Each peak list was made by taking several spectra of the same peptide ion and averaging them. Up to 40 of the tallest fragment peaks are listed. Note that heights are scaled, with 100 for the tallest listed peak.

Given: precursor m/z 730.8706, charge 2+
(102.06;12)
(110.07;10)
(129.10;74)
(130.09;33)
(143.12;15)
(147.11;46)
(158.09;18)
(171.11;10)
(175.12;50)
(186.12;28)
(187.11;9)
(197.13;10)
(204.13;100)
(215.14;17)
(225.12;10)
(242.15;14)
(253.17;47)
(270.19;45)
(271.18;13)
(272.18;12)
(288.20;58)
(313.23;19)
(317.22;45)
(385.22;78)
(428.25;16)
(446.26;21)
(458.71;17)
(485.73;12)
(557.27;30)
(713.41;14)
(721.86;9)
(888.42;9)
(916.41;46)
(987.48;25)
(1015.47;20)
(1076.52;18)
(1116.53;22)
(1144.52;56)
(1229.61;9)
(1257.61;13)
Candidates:
* LRN[+0.9840]GDTSNGVELGK | 99%
Chemical formula: C59H101N19O24; Matched intensity: 77%; Cleavages seen: 8 of 13; Protein: ATP-dependent Clp protease ATP-binding subunit ClpX (clpX, P0A6H1); Organism: Escherichia coli
Assigned peaks:
mz,ion
102.06,imm(E)
129.10,y1-H2O
130.09,y1-NH3
143.12,internal LG-CO
147.11,y1
171.11,internal LG
186.12,y2-H2O
187.11,y2-NH3
204.13,y2
253.17,b2-NH3
270.19,b2
317.22,y3
385.22,b3
428.25,y4-H2O
446.26,y4
458.71,b9 2+
557.27,b5
721.86,precursor-H2O 2+
888.42,a9
916.41,b9
987.48,a10
1015.47,b10
1076.52,y11
1116.53,a11
1144.52,b11
1229.61,a12
1257.61,b12

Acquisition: Sample species: Escherichia coli. Note that fragmentation was by HCD.